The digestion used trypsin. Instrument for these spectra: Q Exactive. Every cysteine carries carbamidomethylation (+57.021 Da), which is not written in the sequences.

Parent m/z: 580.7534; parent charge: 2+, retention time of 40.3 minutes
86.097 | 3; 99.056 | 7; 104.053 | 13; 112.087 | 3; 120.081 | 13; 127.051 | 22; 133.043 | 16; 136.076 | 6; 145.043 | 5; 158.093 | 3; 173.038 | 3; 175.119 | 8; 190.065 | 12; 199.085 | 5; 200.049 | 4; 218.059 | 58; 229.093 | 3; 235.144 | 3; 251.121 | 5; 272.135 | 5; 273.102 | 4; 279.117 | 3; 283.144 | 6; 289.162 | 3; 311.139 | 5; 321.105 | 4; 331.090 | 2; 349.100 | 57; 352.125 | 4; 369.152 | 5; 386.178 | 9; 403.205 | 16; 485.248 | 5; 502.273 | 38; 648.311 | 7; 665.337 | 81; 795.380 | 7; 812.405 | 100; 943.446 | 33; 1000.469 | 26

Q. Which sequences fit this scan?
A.
#1 CGMFYVNNR [99%]

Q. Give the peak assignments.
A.
175.119	y1
289.162	y2
403.205	y3
502.273	y4
665.337	y5
812.405	y6
943.446	y7
1000.469	y8
218.059	b2
349.100	b3
158.093	y1-NH3
272.135	y2-NH3
386.178	y3-NH3
485.248	y4-NH3
648.311	y5-NH3
795.380	y6-NH3
200.049	b2-H2O
331.090	b3-H2O
133.043	a1
190.065	a2
321.105	a3
229.093	NN internal
251.121	MF-CO internal
279.117	MF internal
283.144	FY-CO internal
311.139	FY internal
104.053	immonium M
112.087	immonium R-NH3
120.081	immonium F
136.076	immonium Y